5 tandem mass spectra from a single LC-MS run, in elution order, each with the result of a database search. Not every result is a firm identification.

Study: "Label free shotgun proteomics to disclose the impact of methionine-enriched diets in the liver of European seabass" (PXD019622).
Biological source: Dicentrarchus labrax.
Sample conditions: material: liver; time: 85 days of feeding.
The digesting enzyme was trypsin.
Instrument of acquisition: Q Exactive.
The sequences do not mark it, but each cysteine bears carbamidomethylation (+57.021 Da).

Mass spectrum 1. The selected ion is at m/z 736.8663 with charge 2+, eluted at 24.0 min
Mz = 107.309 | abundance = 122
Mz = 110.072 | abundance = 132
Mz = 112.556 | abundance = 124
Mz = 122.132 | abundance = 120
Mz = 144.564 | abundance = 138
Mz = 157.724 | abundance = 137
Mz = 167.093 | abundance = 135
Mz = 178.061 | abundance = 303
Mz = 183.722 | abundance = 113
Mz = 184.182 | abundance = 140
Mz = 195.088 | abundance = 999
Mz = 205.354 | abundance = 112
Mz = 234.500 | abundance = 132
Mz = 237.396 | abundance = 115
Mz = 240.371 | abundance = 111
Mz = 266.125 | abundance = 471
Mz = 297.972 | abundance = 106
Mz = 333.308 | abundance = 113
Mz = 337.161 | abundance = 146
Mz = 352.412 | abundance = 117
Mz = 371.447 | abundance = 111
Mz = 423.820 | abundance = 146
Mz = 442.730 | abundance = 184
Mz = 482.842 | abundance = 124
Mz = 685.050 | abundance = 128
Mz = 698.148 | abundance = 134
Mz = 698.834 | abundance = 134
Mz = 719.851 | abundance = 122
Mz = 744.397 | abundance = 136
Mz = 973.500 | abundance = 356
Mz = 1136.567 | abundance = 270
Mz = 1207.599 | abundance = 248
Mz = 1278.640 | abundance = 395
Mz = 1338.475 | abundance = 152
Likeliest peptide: GHAAYTQLQEQAR 90%
Bond coverage: 5 of 12
Peak annotations:
Mz = 107.309 | abundance = 122 | ann = n/a
Mz = 110.072 | abundance = 132 | ann = Imm-H
Mz = 112.556 | abundance = 124 | ann = n/a
Mz = 122.132 | abundance = 120 | ann = n/a
Mz = 144.564 | abundance = 138 | ann = n/a
Mz = 157.724 | abundance = 137 | ann = n/a
Mz = 167.093 | abundance = 135 | ann = a2
Mz = 178.061 | abundance = 303 | ann = n/a
Mz = 183.722 | abundance = 113 | ann = n/a
Mz = 184.182 | abundance = 140 | ann = n/a
Mz = 195.088 | abundance = 999 | ann = b2
Mz = 205.354 | abundance = 112 | ann = n/a
Mz = 234.500 | abundance = 132 | ann = n/a
Mz = 237.396 | abundance = 115 | ann = n/a
Mz = 240.371 | abundance = 111 | ann = n/a
Mz = 266.125 | abundance = 471 | ann = b3
Mz = 297.972 | abundance = 106 | ann = n/a
Mz = 333.308 | abundance = 113 | ann = n/a
Mz = 337.161 | abundance = 146 | ann = b4
Mz = 352.412 | abundance = 117 | ann = n/a
Mz = 371.447 | abundance = 111 | ann = n/a
Mz = 423.820 | abundance = 146 | ann = n/a
Mz = 442.730 | abundance = 184 | ann = n/a
Mz = 482.842 | abundance = 124 | ann = n/a
Mz = 685.050 | abundance = 128 | ann = n/a
Mz = 698.148 | abundance = 134 | ann = n/a
Mz = 698.834 | abundance = 134 | ann = n/a
Mz = 719.851 | abundance = 122 | ann = n/a
Mz = 744.397 | abundance = 136 | ann = y6
Mz = 973.500 | abundance = 356 | ann = y8
Mz = 1136.567 | abundance = 270 | ann = y9
Mz = 1207.599 | abundance = 248 | ann = y10
Mz = 1278.640 | abundance = 395 | ann = y11
Mz = 1338.475 | abundance = 152 | ann = n/a

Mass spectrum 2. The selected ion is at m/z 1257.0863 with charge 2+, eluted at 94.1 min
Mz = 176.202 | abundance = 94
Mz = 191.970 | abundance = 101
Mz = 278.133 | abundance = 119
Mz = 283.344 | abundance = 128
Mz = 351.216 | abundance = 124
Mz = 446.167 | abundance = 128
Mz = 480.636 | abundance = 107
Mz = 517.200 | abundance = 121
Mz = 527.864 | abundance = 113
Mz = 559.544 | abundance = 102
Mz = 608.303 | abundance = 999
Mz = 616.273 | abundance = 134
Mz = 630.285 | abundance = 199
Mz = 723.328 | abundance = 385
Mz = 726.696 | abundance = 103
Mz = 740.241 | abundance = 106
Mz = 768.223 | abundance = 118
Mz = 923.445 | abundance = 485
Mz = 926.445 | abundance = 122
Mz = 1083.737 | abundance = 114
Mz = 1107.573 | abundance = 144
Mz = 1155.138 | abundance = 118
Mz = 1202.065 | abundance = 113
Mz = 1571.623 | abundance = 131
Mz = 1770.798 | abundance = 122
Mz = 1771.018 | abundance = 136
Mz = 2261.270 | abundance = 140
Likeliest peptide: LGNYAGAVQDCEQAISIDPNYSK 60%
Peak annotations:
Mz = 176.202 | abundance = 94 | ann = n/a
Mz = 191.970 | abundance = 101 | ann = n/a
Mz = 278.133 | abundance = 119 | ann = n/a
Mz = 283.344 | abundance = 128 | ann = n/a
Mz = 351.216 | abundance = 124 | ann = n/a
Mz = 446.167 | abundance = 128 | ann = n/a
Mz = 480.636 | abundance = 107 | ann = n/a
Mz = 517.200 | abundance = 121 | ann = n/a
Mz = 527.864 | abundance = 113 | ann = n/a
Mz = 559.544 | abundance = 102 | ann = n/a
Mz = 608.303 | abundance = 999 | ann = y5
Mz = 616.273 | abundance = 134 | ann = n/a
Mz = 630.285 | abundance = 199 | ann = b7-17
Mz = 723.328 | abundance = 385 | ann = y6
Mz = 726.696 | abundance = 103 | ann = n/a
Mz = 740.241 | abundance = 106 | ann = n/a
Mz = 768.223 | abundance = 118 | ann = n/a
Mz = 923.445 | abundance = 485 | ann = y8
Mz = 926.445 | abundance = 122 | ann = n/a
Mz = 1083.737 | abundance = 114 | ann = n/a
Mz = 1107.573 | abundance = 144 | ann = y10
Mz = 1155.138 | abundance = 118 | ann = n/a
Mz = 1202.065 | abundance = 113 | ann = n/a
Mz = 1571.623 | abundance = 131 | ann = n/a
Mz = 1770.798 | abundance = 122 | ann = n/a
Mz = 1771.018 | abundance = 136 | ann = n/a
Mz = 2261.270 | abundance = 140 | ann = n/a

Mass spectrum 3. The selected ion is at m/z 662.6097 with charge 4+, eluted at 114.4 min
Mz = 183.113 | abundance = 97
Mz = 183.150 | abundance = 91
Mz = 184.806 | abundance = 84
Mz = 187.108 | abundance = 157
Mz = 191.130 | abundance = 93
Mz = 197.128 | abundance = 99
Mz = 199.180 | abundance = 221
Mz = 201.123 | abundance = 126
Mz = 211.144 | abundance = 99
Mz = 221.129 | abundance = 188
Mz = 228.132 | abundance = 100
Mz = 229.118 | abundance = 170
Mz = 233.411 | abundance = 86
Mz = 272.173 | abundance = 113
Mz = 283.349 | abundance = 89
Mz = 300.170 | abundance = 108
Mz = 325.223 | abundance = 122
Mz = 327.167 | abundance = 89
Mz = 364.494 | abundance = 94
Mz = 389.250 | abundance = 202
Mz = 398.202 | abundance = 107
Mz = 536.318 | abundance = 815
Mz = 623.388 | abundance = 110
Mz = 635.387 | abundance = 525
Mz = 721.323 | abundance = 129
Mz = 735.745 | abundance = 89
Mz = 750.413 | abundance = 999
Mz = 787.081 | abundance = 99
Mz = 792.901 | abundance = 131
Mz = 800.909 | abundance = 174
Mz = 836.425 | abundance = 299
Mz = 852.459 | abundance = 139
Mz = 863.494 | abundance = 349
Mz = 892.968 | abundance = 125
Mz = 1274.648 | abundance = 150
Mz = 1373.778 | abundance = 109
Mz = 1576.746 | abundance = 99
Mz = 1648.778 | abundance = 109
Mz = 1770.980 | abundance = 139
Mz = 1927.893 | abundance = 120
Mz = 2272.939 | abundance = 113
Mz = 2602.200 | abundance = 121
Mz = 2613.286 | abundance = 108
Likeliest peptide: KPVINAGDGVGEHPTQALLDVFTIR 90%
Bond coverage: 11 of 24
Peak annotations:
Mz = 183.113 | abundance = 97 | ann = n/a
Mz = 183.150 | abundance = 91 | ann = n/a
Mz = 184.806 | abundance = 84 | ann = n/a
Mz = 187.108 | abundance = 157 | ann = n/a
Mz = 191.130 | abundance = 93 | ann = n/a
Mz = 197.128 | abundance = 99 | ann = int PV
Mz = 199.180 | abundance = 221 | ann = n/a
Mz = 201.123 | abundance = 126 | ann = int LD-28
Mz = 211.144 | abundance = 99 | ann = b4-17^2
Mz = 221.129 | abundance = 188 | ann = n/a
Mz = 228.132 | abundance = 100 | ann = int IN
Mz = 229.118 | abundance = 170 | ann = int LD
Mz = 233.411 | abundance = 86 | ann = n/a
Mz = 272.173 | abundance = 113 | ann = n/a
Mz = 283.349 | abundance = 89 | ann = n/a
Mz = 300.170 | abundance = 108 | ann = n/a
Mz = 325.223 | abundance = 122 | ann = b3
Mz = 327.167 | abundance = 89 | ann = int PTQ
Mz = 364.494 | abundance = 94 | ann = n/a
Mz = 389.250 | abundance = 202 | ann = y3
Mz = 398.202 | abundance = 107 | ann = int PTQA
Mz = 536.318 | abundance = 815 | ann = y4
Mz = 623.388 | abundance = 110 | ann = b6
Mz = 635.387 | abundance = 525 | ann = y5
Mz = 721.323 | abundance = 129 | ann = n/a
Mz = 735.745 | abundance = 89 | ann = n/a
Mz = 750.413 | abundance = 999 | ann = y6
Mz = 787.081 | abundance = 99 | ann = n/a
Mz = 792.901 | abundance = 131 | ann = n/a
Mz = 800.909 | abundance = 174 | ann = b16^2
Mz = 836.425 | abundance = 299 | ann = b17^2
Mz = 852.459 | abundance = 139 | ann = b9
Mz = 863.494 | abundance = 349 | ann = y7
Mz = 892.968 | abundance = 125 | ann = b18^2
Mz = 1274.648 | abundance = 150 | ann = b13
Mz = 1373.778 | abundance = 109 | ann = y12
Mz = 1576.746 | abundance = 99 | ann = n/a
Mz = 1648.778 | abundance = 109 | ann = n/a
Mz = 1770.980 | abundance = 139 | ann = n/a
Mz = 1927.893 | abundance = 120 | ann = n/a
Mz = 2272.939 | abundance = 113 | ann = n/a
Mz = 2602.200 | abundance = 121 | ann = n/a
Mz = 2613.286 | abundance = 108 | ann = n/a

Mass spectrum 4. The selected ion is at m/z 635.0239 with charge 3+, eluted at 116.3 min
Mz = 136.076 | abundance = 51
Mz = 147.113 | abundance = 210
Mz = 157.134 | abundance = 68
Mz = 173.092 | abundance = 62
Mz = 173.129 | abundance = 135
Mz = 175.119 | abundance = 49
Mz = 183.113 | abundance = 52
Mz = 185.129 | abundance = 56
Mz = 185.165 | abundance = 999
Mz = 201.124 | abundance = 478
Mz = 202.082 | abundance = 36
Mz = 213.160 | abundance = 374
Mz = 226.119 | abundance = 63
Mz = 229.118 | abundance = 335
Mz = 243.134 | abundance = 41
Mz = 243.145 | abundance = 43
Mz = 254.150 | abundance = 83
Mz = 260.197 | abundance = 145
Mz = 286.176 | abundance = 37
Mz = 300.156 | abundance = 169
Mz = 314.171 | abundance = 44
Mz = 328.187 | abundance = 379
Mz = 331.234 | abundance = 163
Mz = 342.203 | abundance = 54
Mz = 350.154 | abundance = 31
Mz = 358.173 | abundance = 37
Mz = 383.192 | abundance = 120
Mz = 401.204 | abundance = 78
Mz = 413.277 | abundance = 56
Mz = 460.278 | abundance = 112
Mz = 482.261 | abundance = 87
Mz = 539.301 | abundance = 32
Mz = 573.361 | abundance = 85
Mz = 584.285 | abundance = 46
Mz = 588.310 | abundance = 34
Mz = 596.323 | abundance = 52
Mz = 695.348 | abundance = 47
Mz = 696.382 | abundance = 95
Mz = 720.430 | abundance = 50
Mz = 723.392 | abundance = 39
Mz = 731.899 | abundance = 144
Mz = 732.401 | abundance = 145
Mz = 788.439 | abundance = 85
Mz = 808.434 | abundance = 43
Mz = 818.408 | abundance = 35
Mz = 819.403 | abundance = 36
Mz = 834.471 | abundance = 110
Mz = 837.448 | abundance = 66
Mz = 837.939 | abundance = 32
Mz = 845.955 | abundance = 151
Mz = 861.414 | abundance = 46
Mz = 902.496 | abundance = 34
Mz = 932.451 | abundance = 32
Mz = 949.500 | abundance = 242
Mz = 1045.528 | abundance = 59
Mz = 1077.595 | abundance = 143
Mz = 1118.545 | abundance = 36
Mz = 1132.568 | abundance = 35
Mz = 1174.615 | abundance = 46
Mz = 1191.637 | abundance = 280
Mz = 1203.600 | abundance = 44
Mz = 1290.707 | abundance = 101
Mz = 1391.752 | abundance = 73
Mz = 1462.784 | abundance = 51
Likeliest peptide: VLDIATVNKDNFLEALK 99%
Bond coverage: 16 of 16
Peak annotations:
Mz = 136.076 | abundance = 51 | ann = n/a
Mz = 147.113 | abundance = 210 | ann = y1
Mz = 157.134 | abundance = 68 | ann = int IA-28
Mz = 173.092 | abundance = 62 | ann = int AT
Mz = 173.129 | abundance = 135 | ann = int TV-28
Mz = 175.119 | abundance = 49 | ann = n/a
Mz = 183.113 | abundance = 52 | ann = int TV-18
Mz = 185.129 | abundance = 56 | ann = int IA
Mz = 185.165 | abundance = 999 | ann = a2
Mz = 201.124 | abundance = 478 | ann = int TV
Mz = 202.082 | abundance = 36 | ann = n/a
Mz = 213.160 | abundance = 374 | ann = b2
Mz = 226.119 | abundance = 63 | ann = n/a
Mz = 229.118 | abundance = 335 | ann = int LD
Mz = 243.134 | abundance = 41 | ann = int LE
Mz = 243.145 | abundance = 43 | ann = int NK
Mz = 254.150 | abundance = 83 | ann = n/a
Mz = 260.197 | abundance = 145 | ann = y2
Mz = 286.176 | abundance = 37 | ann = int IAT
Mz = 300.156 | abundance = 169 | ann = int DIA
Mz = 314.171 | abundance = 44 | ann = int LEA
Mz = 328.187 | abundance = 379 | ann = b3
Mz = 331.234 | abundance = 163 | ann = y3
Mz = 342.203 | abundance = 54 | ann = int LDI
Mz = 350.154 | abundance = 31 | ann = n/a
Mz = 358.173 | abundance = 37 | ann = int NKD
Mz = 383.192 | abundance = 120 | ann = n/a
Mz = 401.204 | abundance = 78 | ann = int DIAT
Mz = 413.277 | abundance = 56 | ann = n/a
Mz = 460.278 | abundance = 112 | ann = y4
Mz = 482.261 | abundance = 87 | ann = n/a
Mz = 539.301 | abundance = 32 | ann = y9^2
Mz = 573.361 | abundance = 85 | ann = y5
Mz = 584.285 | abundance = 46 | ann = n/a
Mz = 588.310 | abundance = 34 | ann = n/a
Mz = 596.323 | abundance = 52 | ann = y10^2
Mz = 695.348 | abundance = 47 | ann = n/a
Mz = 696.382 | abundance = 95 | ann = y12^2
Mz = 720.430 | abundance = 50 | ann = y6
Mz = 723.392 | abundance = 39 | ann = y13-17^2
Mz = 731.899 | abundance = 144 | ann = y13^2
Mz = 732.401 | abundance = 145 | ann = y13^2 iso1
Mz = 788.439 | abundance = 85 | ann = y14^2
Mz = 808.434 | abundance = 43 | ann = n/a
Mz = 818.408 | abundance = 35 | ann = n/a
Mz = 819.403 | abundance = 36 | ann = n/a
Mz = 834.471 | abundance = 110 | ann = y7
Mz = 837.448 | abundance = 66 | ann = y15-17^2
Mz = 837.939 | abundance = 32 | ann = n/a
Mz = 845.955 | abundance = 151 | ann = y15^2
Mz = 861.414 | abundance = 46 | ann = n/a
Mz = 902.496 | abundance = 34 | ann = y16^2
Mz = 932.451 | abundance = 32 | ann = n/a
Mz = 949.500 | abundance = 242 | ann = y8
Mz = 1045.528 | abundance = 59 | ann = n/a
Mz = 1077.595 | abundance = 143 | ann = y9
Mz = 1118.545 | abundance = 36 | ann = n/a
Mz = 1132.568 | abundance = 35 | ann = n/a
Mz = 1174.615 | abundance = 46 | ann = y10-17
Mz = 1191.637 | abundance = 280 | ann = y10
Mz = 1203.600 | abundance = 44 | ann = n/a
Mz = 1290.707 | abundance = 101 | ann = y11
Mz = 1391.752 | abundance = 73 | ann = y12
Mz = 1462.784 | abundance = 51 | ann = y13

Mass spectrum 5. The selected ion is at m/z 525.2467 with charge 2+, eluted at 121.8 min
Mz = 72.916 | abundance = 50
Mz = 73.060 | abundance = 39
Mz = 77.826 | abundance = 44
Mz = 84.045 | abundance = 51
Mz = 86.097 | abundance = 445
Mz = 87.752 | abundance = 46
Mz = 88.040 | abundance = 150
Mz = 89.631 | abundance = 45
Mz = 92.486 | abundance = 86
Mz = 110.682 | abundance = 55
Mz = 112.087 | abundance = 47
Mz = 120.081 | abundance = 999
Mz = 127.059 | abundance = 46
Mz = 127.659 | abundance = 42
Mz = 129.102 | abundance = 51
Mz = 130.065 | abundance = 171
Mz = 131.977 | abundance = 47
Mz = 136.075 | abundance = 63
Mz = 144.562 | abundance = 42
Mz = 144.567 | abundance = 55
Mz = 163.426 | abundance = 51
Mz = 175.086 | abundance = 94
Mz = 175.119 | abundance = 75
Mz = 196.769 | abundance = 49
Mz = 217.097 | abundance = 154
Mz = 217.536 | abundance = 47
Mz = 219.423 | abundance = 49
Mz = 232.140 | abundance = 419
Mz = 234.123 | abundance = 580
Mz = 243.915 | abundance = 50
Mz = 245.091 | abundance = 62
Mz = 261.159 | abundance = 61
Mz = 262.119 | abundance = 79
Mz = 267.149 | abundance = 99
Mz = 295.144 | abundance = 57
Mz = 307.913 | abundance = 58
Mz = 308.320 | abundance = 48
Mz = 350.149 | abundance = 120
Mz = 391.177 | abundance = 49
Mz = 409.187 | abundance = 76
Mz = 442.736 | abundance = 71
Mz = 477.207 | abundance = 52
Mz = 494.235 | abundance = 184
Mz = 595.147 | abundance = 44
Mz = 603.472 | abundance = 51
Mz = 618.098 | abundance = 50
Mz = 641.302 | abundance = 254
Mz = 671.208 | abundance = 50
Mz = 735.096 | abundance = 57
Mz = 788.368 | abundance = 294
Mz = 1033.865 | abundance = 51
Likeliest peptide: NFFFFDGR 99%
Bond coverage: 5 of 7
Peak annotations:
Mz = 72.916 | abundance = 50 | ann = n/a
Mz = 73.060 | abundance = 39 | ann = n/a
Mz = 77.826 | abundance = 44 | ann = n/a
Mz = 84.045 | abundance = 51 | ann = n/a
Mz = 86.097 | abundance = 445 | ann = n/a
Mz = 87.752 | abundance = 46 | ann = n/a
Mz = 88.040 | abundance = 150 | ann = Imm-D
Mz = 89.631 | abundance = 45 | ann = n/a
Mz = 92.486 | abundance = 86 | ann = n/a
Mz = 110.682 | abundance = 55 | ann = n/a
Mz = 112.087 | abundance = 47 | ann = Imm-R-17
Mz = 120.081 | abundance = 999 | ann = Imm-F
Mz = 127.059 | abundance = 46 | ann = n/a
Mz = 127.659 | abundance = 42 | ann = n/a
Mz = 129.102 | abundance = 51 | ann = n/a
Mz = 130.065 | abundance = 171 | ann = n/a
Mz = 131.977 | abundance = 47 | ann = n/a
Mz = 136.075 | abundance = 63 | ann = n/a
Mz = 144.562 | abundance = 42 | ann = n/a
Mz = 144.567 | abundance = 55 | ann = n/a
Mz = 163.426 | abundance = 51 | ann = n/a
Mz = 175.086 | abundance = 94 | ann = n/a
Mz = 175.119 | abundance = 75 | ann = y1
Mz = 196.769 | abundance = 49 | ann = n/a
Mz = 217.097 | abundance = 154 | ann = n/a
Mz = 217.536 | abundance = 47 | ann = n/a
Mz = 219.423 | abundance = 49 | ann = n/a
Mz = 232.140 | abundance = 419 | ann = y2
Mz = 234.123 | abundance = 580 | ann = a2
Mz = 243.915 | abundance = 50 | ann = n/a
Mz = 245.091 | abundance = 62 | ann = b2-17
Mz = 261.159 | abundance = 61 | ann = n/a
Mz = 262.119 | abundance = 79 | ann = b2
Mz = 267.149 | abundance = 99 | ann = int FF-28
Mz = 295.144 | abundance = 57 | ann = int FF
Mz = 307.913 | abundance = 58 | ann = n/a
Mz = 308.320 | abundance = 48 | ann = n/a
Mz = 350.149 | abundance = 120 | ann = n/a
Mz = 391.177 | abundance = 49 | ann = b3-18
Mz = 409.187 | abundance = 76 | ann = b3
Mz = 442.736 | abundance = 71 | ann = n/a
Mz = 477.207 | abundance = 52 | ann = y4-17
Mz = 494.235 | abundance = 184 | ann = y4
Mz = 595.147 | abundance = 44 | ann = n/a
Mz = 603.472 | abundance = 51 | ann = n/a
Mz = 618.098 | abundance = 50 | ann = n/a
Mz = 641.302 | abundance = 254 | ann = y5
Mz = 671.208 | abundance = 50 | ann = n/a
Mz = 735.096 | abundance = 57 | ann = n/a
Mz = 788.368 | abundance = 294 | ann = y6
Mz = 1033.865 | abundance = 51 | ann = n/a